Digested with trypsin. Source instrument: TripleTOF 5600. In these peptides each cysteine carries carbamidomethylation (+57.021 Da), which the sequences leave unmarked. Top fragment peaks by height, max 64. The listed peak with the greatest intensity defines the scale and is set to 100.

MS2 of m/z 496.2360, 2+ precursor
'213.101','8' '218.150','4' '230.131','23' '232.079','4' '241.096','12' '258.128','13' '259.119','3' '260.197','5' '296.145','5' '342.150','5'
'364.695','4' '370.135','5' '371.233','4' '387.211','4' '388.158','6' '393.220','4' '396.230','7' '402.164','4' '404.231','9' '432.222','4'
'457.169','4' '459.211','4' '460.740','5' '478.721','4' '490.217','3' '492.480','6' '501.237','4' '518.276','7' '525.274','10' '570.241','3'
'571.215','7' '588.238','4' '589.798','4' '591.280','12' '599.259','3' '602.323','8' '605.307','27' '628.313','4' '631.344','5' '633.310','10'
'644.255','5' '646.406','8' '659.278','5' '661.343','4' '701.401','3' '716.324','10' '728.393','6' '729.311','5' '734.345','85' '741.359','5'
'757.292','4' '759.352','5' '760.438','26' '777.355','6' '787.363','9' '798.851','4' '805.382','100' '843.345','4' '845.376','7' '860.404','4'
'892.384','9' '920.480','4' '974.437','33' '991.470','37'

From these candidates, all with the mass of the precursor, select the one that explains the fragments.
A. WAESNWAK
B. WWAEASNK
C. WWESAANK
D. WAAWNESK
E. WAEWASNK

WAESNWAK, candidate A.

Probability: 99%
What each peak is: [(218.150, "y(2)"), (404.231, "y(3)"), (518.276, "y(4)"), (605.307, "y(5)"), (734.345, "y(6)"), (805.382, "y(7)"), (258.128, "b(2)"), (588.238, "b(5)"), (501.237, "y(4)-NH3"), (716.324, "y(6)-H2O"), (787.363, "y(7)-H2O"), (570.241, "b(5)-H2O"), (571.215, "b(5)-NH3"), (757.292, "b(6)-NH3"), (230.131, "a(2)"), (991.470, "parent"), (402.164, "internal AESN")]